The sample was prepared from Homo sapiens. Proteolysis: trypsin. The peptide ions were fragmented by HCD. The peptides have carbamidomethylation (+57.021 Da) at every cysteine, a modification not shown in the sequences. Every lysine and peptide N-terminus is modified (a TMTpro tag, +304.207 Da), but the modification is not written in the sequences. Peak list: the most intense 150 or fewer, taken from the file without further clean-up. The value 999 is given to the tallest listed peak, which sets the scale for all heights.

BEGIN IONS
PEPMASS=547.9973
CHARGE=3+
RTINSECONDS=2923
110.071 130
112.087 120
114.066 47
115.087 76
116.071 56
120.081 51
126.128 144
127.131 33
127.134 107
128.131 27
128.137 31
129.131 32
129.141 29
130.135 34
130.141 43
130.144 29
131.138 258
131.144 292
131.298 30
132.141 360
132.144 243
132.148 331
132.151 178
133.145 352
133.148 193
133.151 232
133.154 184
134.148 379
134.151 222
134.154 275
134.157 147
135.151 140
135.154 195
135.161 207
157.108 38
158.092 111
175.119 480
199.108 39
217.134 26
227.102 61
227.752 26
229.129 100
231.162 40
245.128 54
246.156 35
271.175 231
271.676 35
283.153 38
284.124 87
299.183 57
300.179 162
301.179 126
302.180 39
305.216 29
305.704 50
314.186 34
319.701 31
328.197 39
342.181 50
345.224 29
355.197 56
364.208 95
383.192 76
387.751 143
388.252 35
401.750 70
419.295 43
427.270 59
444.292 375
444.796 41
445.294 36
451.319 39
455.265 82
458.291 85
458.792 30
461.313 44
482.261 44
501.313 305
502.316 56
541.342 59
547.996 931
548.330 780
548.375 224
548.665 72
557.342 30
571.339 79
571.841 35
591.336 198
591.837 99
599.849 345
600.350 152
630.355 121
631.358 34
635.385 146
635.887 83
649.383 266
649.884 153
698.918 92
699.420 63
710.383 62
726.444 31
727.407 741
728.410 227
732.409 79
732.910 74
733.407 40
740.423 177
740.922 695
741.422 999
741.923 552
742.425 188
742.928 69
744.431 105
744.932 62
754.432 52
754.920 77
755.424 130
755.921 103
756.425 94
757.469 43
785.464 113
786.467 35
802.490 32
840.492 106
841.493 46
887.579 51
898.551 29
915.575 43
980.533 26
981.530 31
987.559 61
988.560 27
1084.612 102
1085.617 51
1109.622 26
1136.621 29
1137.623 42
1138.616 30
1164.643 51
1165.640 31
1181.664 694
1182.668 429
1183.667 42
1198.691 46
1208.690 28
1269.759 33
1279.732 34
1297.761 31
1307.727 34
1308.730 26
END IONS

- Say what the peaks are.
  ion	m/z
Imm-R-NH3	112.087
Imm-F	120.081
reporter	126.128
reporter	127.131
reporter	127.134
reporter	128.131
reporter	128.137
reporter	129.131
reporter	129.141
reporter	130.135
reporter	130.141
reporter	130.144
reporter	131.138
reporter	131.144
reporter	132.141
reporter	132.144
reporter	132.148
reporter	132.151
reporter	133.145
reporter	133.148
reporter	133.151
reporter	133.154
reporter	134.148
reporter	134.151
reporter	134.154
reporter	134.157
reporter	135.151
reporter	135.154
reporter	135.161
y1-H2O	157.108
y1-NH3	158.092
y1	175.119
int(PE-CO)	199.108
int(PF-CO)	217.134
int(PE)	227.102
y2-NH3	229.129
b1^2	231.162
int(PF)	245.128
y2	246.156
b2-NH3^2	271.175
b2-NH3^2 M+1	271.676
int(PEG)	284.124
whole tag	305.216
b3-NH3^2	319.701
y3-NH3	328.197
int(PPF)	342.181
y3	345.224
y7^2	364.208
int(PEGV)	383.192
b4^2	401.750
y4-NH3	427.270
y4	444.292
y4 M+1	445.294
int(PPFI)	455.265
b5^2	458.291
b5^2 M+1	458.792
b1	461.313
int(PEGVV)	482.261
y5	501.313
y5 M+1	502.316
b2-NH3	541.342
precursor^3	547.996
precursor^3 M+1	548.330
precursor^3 M+2	548.665
b7^2	571.339
b7^2 M+1	571.841
y11^2	591.336
y11^2 M+1	591.837
b8^2	599.849
b8^2 M+1	600.350
y6	630.355
y6 M+1	631.358
b9^2	649.383
b9^2 M+1	649.884
b10^2	698.918
b10^2 M+1	699.420
y7-NH3	710.383
y7	727.407
y7 M+1	728.410
b4-NH3	785.464
b4-NH3 M+1	786.467
b4	802.490
y8	840.492
y8 M+1	841.493
a5	887.579
b5-NH3	898.551
b5	915.575
y9	987.559
y9 M+1	988.560
y10	1084.612
y10 M+1	1085.617
y11-NH3	1164.643
y11-NH3 M+1	1165.640
y11	1181.664
y11 M+1	1182.668
y11 M+2	1183.667
b8	1198.691
a9	1269.759
b9	1297.761

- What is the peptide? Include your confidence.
  RPPFIPEGVVAR (prob. 99%)

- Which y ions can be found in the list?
  y1, y2, y3, y4, y5, y6, y7, y8, y9, y10 and y11.

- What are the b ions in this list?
  b1, b4, b5, b7, b8, b9 and b10.